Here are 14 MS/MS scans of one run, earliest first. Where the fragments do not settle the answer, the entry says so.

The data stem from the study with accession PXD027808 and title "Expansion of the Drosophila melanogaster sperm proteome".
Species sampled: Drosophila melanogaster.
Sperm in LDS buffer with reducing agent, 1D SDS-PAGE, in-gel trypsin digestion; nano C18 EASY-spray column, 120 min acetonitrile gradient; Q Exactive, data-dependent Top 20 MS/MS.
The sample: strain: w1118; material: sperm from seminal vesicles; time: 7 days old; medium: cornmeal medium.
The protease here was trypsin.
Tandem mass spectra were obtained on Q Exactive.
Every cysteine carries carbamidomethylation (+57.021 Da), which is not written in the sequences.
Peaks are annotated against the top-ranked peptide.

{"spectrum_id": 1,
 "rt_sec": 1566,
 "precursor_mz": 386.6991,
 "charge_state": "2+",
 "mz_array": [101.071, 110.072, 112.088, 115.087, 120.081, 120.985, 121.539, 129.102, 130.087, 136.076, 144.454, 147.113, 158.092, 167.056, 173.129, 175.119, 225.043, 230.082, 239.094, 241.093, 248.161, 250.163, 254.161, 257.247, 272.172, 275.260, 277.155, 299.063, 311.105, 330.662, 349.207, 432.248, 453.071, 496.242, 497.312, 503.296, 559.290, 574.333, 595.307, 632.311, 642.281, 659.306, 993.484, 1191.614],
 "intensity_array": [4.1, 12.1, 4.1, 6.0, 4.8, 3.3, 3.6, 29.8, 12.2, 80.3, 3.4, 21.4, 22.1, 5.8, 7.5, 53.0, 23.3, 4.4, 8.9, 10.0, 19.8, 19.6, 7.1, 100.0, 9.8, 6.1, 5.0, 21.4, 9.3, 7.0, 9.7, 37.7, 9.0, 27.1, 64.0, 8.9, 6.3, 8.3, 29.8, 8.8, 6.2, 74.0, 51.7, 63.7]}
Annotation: no assignments
What it could be: no confident match

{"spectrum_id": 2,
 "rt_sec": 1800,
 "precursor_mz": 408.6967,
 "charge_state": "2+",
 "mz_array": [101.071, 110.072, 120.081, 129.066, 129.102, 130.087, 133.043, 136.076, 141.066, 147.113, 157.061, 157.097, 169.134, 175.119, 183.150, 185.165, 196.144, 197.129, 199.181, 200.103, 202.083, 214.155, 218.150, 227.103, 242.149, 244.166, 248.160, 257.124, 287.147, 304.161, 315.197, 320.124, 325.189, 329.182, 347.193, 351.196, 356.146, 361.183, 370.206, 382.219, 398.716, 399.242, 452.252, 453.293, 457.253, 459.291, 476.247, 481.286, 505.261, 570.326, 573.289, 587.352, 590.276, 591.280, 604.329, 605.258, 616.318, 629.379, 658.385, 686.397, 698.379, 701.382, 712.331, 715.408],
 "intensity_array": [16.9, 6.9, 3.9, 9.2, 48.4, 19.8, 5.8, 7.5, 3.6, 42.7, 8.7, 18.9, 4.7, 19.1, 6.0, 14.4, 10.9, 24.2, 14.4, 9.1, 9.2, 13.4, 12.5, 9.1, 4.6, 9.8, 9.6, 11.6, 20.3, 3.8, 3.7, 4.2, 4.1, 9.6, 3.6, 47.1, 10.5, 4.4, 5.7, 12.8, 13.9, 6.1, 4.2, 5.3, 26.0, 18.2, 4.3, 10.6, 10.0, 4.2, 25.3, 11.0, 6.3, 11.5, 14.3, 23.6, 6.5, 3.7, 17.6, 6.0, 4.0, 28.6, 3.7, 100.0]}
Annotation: 129.102 = y_1-H2O, 147.113 = y_1, 130.087 = y_1-NH3, 202.083 = b_2, 136.076 = imm. Y, 452.252 = y_4, 712.331 = y_6-NH3
What it could be: {"SNYAAYK": 0.50}

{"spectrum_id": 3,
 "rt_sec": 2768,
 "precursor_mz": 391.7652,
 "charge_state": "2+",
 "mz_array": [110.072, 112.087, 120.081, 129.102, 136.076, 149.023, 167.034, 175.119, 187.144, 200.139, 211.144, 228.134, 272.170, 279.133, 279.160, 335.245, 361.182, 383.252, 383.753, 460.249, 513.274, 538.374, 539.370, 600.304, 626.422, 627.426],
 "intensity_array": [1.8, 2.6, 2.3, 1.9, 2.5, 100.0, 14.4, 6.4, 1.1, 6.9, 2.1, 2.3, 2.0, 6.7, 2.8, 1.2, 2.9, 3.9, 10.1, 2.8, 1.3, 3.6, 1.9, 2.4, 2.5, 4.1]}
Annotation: no assignments
What it could be: unidentified

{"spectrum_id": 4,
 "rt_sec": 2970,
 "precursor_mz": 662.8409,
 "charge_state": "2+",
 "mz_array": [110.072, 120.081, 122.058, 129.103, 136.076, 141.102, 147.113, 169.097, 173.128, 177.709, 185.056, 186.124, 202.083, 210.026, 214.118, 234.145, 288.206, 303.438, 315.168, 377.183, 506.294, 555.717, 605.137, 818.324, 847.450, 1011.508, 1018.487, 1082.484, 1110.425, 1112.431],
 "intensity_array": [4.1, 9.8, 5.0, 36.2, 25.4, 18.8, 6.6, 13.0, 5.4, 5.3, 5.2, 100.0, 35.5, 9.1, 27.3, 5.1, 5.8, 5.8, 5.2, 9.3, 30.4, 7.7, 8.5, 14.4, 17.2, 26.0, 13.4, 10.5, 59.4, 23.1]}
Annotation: 129.103 = y_1-H2O, 202.083 = b_2, 136.076 = imm. Y, 847.450 = y_8, 147.113 = y_1, 185.056 = b_2-NH3, 315.168 = b_3
What it could be: {"SNLYSNSELVAK": 0.85}
Calculated mass: 1323.6670 Da
Explained intensity: 24%
Bond coverage: 4 of 11
From protein: Apolipoprotein lipid transfer particle (Apoltp, Q7KTG2)
Taxon: Drosophila melanogaster

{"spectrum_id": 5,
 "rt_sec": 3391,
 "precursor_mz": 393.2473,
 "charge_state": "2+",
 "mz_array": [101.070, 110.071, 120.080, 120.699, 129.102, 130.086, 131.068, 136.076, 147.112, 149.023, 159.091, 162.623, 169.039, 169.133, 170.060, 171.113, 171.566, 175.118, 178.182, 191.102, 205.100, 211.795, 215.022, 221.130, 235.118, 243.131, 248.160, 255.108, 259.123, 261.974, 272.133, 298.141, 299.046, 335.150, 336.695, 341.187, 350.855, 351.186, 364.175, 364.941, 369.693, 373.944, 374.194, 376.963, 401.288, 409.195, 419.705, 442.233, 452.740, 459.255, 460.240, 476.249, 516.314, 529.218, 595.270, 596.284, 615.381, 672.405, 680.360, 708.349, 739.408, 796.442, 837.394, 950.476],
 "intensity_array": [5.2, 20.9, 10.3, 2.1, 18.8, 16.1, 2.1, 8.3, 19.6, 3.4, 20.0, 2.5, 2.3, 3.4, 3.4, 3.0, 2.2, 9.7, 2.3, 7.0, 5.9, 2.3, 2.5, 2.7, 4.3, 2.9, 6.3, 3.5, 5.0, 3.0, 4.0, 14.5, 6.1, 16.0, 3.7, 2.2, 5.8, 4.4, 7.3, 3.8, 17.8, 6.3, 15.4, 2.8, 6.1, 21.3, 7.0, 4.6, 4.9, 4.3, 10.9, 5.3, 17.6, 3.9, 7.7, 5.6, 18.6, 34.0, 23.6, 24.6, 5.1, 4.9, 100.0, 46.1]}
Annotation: 672.405 = y_6, 615.381 = y_5, 516.314 = y_4, 175.118 = y_1, 171.113 = b_2
What it could be: {"LGVEIVR": 0.60}

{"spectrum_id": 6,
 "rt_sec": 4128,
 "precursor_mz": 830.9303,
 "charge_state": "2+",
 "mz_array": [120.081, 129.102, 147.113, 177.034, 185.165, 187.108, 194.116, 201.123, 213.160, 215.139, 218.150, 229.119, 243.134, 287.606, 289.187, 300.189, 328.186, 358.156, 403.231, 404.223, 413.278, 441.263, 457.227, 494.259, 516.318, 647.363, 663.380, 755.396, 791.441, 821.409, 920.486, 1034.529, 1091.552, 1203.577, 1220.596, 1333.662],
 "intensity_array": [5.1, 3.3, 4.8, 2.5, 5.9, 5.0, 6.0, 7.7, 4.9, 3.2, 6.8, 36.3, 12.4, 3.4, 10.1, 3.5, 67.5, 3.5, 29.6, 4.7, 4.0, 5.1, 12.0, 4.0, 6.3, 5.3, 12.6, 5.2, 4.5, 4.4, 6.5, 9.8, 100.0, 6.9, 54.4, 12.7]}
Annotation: no assignments
What it could be: no peptide assigned

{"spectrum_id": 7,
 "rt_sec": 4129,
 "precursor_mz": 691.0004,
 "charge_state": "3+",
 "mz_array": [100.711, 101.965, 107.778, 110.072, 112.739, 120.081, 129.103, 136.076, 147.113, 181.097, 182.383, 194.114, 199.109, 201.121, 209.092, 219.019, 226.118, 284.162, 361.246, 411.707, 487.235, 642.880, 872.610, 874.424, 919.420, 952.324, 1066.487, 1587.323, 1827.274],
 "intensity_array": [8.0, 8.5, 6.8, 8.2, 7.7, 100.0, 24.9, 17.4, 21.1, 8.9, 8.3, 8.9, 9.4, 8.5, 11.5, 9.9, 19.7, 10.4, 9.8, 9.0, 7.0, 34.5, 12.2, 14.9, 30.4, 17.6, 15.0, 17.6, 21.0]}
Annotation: no assignments
What it could be: unknown

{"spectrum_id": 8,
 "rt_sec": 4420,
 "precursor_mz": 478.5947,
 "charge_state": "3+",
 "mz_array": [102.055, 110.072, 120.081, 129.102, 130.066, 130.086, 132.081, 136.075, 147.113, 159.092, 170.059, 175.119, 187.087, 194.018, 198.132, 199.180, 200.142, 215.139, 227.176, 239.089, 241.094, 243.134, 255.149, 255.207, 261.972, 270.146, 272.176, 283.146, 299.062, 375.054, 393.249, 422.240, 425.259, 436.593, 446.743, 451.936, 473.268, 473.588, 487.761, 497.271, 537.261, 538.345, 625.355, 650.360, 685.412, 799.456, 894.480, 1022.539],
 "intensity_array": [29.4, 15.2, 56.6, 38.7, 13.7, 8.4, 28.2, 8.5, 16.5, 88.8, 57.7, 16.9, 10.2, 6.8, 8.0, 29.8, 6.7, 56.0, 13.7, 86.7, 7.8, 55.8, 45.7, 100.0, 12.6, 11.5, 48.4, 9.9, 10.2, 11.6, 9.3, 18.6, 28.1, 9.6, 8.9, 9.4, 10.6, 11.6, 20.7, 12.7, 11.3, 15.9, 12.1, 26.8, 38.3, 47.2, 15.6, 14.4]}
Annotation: 159.092 = imm. W, 272.176 = a_2, 129.102 = y_1-H2O, 102.055 = imm. E, 650.360 = y_5, 422.240 = y_3, 147.113 = y_1, 537.261 = y_4, 473.268 = y_4-CH4SO, 446.743 = y_7^2+, 130.086 = y_1-NH3
What it could be: {"WLLELEIDM[Oxidation]KK": 0.90}
Calculated mass: 1432.7636 Da
Explained intensity: 25%
Bond coverage: 5 of 10
From protein: Dynein axonemal heavy chain 7 (Dhc36C, A0A6H2EJG3)
Taxon: Drosophila melanogaster

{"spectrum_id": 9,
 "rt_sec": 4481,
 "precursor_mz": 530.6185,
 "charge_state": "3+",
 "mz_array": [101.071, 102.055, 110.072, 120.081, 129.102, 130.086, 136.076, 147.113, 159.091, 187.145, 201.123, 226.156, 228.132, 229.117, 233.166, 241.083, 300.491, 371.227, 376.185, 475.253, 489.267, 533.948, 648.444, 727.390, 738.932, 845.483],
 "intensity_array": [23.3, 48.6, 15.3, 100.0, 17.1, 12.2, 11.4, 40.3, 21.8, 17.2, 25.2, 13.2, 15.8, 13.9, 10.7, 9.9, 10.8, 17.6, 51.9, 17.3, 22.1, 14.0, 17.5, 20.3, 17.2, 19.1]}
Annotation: no assignments
What it could be: unknown

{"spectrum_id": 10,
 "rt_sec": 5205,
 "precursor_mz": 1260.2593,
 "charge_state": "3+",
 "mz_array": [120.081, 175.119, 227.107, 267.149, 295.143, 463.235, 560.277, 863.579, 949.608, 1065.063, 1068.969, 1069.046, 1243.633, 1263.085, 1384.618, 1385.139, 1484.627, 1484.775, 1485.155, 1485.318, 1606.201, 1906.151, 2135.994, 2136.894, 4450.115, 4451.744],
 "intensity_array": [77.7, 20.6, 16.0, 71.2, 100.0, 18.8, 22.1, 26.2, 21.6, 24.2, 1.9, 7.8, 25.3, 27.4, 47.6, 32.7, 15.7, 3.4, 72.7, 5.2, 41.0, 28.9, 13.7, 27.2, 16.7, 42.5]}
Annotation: 295.143 = b_2, 120.081 = imm. F, 267.149 = a_2, 1384.618 = y_25^2+, 1263.085 = y_23^2+, 560.277 = y_5, 175.119 = y_1, 463.235 = b_4-H2O
What it could be: {"FFVSSGSVTVNEDSSVQVLAEEAHNIEDIDANEAR": 0.60}

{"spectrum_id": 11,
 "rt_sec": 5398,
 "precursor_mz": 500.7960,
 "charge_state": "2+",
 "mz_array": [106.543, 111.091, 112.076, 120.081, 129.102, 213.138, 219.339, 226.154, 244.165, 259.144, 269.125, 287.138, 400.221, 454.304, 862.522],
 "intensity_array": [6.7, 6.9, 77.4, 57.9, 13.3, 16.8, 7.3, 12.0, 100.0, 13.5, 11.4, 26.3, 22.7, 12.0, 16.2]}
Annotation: 244.165 = y_2, 120.081 = imm. F, 400.221 = b_4, 129.102 = y_1-H2O, 226.154 = y_2-H2O, 454.304 = y_4
What it could be: {"AITNFPLPK": 0.80}

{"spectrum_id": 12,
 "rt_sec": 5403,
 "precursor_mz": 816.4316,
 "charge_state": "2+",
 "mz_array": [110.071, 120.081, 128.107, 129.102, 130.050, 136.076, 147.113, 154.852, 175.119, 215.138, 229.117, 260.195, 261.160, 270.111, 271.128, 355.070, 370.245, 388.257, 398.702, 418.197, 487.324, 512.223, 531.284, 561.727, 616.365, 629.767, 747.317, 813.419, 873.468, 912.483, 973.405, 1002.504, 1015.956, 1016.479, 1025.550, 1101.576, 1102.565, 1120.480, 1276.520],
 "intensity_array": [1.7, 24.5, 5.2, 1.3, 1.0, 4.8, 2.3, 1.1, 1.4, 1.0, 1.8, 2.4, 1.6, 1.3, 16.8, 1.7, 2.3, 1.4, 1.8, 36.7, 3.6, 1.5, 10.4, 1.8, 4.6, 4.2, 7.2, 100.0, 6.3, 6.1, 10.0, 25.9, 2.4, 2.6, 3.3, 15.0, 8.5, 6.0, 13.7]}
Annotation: no assignments
What it could be: unidentified

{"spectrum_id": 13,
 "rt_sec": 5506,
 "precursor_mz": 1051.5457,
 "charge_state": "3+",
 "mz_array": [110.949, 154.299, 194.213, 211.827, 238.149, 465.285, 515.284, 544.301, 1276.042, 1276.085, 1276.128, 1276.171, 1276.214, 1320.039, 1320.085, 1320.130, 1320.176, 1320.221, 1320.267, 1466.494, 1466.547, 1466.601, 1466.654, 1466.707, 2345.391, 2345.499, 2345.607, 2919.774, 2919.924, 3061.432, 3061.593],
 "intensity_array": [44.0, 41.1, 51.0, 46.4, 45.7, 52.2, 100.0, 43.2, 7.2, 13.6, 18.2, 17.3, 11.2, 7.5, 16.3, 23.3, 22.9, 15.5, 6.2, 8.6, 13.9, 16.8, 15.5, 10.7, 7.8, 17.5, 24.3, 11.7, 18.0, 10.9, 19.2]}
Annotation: no assignments
What it could be: no peptide assigned

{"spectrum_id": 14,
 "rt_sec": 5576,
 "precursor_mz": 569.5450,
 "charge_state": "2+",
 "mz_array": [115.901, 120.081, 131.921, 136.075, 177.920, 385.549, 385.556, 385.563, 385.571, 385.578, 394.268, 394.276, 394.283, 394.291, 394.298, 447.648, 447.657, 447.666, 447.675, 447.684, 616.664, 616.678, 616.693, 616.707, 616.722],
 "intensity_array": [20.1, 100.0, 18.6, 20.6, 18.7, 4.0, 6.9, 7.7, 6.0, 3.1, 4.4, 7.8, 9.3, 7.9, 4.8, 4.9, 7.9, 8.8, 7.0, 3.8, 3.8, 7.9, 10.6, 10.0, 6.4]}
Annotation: no assignments
What it could be: none found